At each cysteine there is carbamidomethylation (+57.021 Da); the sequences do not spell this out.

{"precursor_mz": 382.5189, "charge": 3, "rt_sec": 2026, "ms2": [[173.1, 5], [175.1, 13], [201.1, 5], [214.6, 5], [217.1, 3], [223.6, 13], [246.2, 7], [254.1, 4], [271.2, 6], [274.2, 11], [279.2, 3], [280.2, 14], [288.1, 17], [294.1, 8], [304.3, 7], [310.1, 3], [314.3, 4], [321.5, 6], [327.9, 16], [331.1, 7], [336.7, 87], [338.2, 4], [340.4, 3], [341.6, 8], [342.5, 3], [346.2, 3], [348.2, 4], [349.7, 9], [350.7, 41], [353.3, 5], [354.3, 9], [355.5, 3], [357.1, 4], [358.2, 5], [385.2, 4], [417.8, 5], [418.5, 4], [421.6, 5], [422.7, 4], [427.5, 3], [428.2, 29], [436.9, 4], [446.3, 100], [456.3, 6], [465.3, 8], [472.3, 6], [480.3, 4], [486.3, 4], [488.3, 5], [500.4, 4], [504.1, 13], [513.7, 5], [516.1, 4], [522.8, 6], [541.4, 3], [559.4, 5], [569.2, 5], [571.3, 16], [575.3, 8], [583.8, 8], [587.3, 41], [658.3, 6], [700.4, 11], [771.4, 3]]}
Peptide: DADIGVAEAER
ID confidence: highly likely, 90%
Alternative assignments: none
Mods: none
Formula: C46H76N14O20
Calculated mass: 1144.5360 Da
Precursor mass error: -1.0 ppm
Intensity explained: 12%
Bonds covered: 6 of 10
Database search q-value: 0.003
Measured neutral mass: 1144.535 Da
Order not shown by the fragments: D1-A2, D3-G5, A9-E10
Identified fragments: 175.1 y1+ +R, 504.1 y4+ +EAE, 575.3 y5+ +A, 288.1 y5++, 480.3 y9++, 472.3 b5+, 571.3 b6+ +V, 771.4 b8+ +AE

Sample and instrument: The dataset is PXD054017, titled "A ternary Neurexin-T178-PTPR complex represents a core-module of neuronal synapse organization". Species listed for the study: Mus musculus and Rattus norvegicus. Digestion enzyme: trypsin. Dissociation method: CID. Fragments were measured at unit resolution, so match them within 0.5 m/z.